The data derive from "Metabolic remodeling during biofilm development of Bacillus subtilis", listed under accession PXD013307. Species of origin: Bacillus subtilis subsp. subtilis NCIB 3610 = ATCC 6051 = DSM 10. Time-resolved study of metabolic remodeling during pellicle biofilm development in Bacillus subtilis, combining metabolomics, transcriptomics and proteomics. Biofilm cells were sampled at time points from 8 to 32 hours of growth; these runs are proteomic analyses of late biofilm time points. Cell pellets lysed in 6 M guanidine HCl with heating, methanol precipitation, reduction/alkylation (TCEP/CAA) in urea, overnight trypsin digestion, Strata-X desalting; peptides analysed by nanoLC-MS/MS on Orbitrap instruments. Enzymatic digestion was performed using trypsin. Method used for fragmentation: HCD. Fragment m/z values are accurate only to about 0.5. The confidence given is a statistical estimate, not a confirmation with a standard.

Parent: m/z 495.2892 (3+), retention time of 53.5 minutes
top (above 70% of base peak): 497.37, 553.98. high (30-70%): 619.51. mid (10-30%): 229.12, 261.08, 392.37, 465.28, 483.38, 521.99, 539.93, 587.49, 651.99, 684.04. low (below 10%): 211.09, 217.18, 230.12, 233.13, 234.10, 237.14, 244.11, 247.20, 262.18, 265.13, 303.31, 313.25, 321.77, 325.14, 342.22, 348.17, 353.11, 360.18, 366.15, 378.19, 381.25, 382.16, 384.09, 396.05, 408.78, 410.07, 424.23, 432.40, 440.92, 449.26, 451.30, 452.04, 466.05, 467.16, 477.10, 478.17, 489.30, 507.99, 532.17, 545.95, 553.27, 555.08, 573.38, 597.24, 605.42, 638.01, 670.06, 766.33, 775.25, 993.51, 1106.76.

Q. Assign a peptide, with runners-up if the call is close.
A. RRPM[Oxidation]ILPIIMEV (confident)

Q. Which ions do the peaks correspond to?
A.
- y2, 247.20
- y3, 378.19
- b2, 313.25
- b6 2+, 392.37
- b7 2+, 440.92
- b8, 993.51
- b8 2+, 497.37
- b9, 1106.76
- b9 2+, 553.98
- b10 2+, 619.51
- b11 2+, 684.04
- y2-H2O, 229.12
- y3-H2O, 360.18